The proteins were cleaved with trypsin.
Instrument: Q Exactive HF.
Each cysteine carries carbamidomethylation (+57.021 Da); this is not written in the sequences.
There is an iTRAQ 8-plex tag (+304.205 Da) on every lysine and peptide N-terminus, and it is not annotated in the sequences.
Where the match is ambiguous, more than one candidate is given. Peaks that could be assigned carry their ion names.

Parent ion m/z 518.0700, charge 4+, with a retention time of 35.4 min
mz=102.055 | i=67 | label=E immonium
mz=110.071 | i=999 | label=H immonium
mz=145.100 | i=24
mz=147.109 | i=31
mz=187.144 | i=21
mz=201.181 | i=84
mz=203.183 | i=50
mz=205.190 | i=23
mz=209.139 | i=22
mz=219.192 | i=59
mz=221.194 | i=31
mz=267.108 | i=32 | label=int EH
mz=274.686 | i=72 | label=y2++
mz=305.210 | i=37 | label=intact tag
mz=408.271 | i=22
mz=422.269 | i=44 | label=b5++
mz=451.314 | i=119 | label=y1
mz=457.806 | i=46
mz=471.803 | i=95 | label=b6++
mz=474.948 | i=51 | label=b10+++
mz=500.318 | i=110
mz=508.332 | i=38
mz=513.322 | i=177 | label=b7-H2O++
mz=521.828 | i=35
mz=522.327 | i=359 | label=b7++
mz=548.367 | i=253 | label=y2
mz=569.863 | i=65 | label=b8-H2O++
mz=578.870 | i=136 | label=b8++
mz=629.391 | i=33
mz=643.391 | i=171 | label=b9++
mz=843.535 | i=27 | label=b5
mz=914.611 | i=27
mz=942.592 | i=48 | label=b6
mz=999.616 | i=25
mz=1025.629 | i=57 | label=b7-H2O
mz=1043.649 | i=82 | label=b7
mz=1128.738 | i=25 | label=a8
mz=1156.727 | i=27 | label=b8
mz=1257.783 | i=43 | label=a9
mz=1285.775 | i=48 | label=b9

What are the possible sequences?
IRPTAVTLEHVPK
Conf.: near certain, 99%